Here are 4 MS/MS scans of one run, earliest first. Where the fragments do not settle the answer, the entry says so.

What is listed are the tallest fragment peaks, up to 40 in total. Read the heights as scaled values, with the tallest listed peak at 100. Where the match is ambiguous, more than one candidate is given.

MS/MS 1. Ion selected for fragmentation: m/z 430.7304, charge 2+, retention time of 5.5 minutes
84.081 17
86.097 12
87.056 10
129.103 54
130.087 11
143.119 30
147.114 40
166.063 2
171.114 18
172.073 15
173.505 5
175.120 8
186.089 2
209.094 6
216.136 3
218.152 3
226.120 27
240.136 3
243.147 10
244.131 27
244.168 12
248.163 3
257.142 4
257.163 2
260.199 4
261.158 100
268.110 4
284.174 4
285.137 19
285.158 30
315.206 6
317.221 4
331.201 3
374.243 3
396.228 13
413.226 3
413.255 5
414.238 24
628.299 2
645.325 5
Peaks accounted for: 147.114 y1 +K; 244.168 y2 +P; 331.201 y3 +S; 645.325 y6 +QDA; 216.136 b2 +SK; 129.103 y1-H2O; 130.087 y1-NH3; 628.299 y6-NH3; 84.081 imm(K-NH3)
Top hit: SKQDASPK, 0.60

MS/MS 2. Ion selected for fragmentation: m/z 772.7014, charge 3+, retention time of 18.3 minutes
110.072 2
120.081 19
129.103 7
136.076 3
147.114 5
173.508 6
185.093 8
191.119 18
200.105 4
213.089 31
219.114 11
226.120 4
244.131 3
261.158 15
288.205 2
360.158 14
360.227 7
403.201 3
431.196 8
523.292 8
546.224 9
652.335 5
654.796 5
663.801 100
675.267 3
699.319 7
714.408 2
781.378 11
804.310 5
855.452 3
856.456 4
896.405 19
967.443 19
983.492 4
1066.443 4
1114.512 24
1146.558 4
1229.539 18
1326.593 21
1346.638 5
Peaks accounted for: 147.114 y1 +K; 714.408 y6; 129.103 y1-H2O; 110.072 imm(H); 120.081 imm(F)
Top hit: QISNSNDHVN[Deamidated]GSFSNPLDIEK, 0.30; alternatively QISNSN[Deamidated]DHVNGSFSNPLDIEK, 0.05; alternatively QISN[Deamidated]SNDHVNGSFSNPLDIEK, 0.05
The peaks do not settle the modification site.

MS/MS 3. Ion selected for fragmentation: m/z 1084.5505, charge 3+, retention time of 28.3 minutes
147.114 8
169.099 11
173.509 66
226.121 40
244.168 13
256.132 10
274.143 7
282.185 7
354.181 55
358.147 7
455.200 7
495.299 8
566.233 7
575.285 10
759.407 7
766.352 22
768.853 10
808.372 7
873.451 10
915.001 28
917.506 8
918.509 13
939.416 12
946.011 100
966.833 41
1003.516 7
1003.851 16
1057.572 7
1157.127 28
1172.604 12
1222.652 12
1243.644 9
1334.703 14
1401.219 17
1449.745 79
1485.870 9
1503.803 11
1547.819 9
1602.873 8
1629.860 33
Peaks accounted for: 147.114 y1 +K; 1503.803 y13; 1602.873 y14 +V; 1157.127 y21 2+; 1222.652 y22 2+ +M; 1401.219 y25 2+ +PME; 1449.745 y26 2+ +P; 966.833 y26 3+; 226.121 b2 +PQ; 354.181 b3 +Q; 808.372 b7; 939.416 b8 +M; 358.147 internal PME; 455.200 internal PPME
Top hit: PQQPPMEMPDLSNAIVAQDEMGRPFIIVK, 0.90
Explained intensity: 42%
From protein: T-complex protein 1 subunit epsilon (CCT5, P40413)
Residues: 5-33

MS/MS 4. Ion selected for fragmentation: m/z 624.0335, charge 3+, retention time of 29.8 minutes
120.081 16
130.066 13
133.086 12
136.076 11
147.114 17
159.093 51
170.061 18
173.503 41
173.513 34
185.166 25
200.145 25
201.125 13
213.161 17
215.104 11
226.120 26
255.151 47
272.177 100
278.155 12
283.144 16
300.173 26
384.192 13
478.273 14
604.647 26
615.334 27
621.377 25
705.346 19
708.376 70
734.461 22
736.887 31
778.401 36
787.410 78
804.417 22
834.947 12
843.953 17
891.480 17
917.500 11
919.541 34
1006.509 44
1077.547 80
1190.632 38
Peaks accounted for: 147.114 y1 +K; 705.346 y6; 804.417 y7 +V; 917.500 y8 +L; 213.161 b2 +VI; 621.377 b6-H2O; 185.166 a2
Top hit: VIIQQGVTILVNLSEDK picked at isotope +1, 0.90
Explained intensity: 12%
From protein: Protein HGH1 (HGH1, P48362)
Residues: 63-79

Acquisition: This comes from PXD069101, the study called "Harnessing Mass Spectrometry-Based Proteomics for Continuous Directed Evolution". Source organism: Saccharomyces cerevisiae. Yeast OrthoRep populations carrying the Arabidopsis methionine synthases AtMS1 or AtMS2 were continuously evolved under rising selenomethionine in methionine-free medium. Label-free untargeted proteomics compared evolved with unevolved (starter) populations of each enzyme to assess target enzyme abundance and host methionine metabolic adaptation. Enzyme: trypsin. The technique used to fragment the peptides was HCD.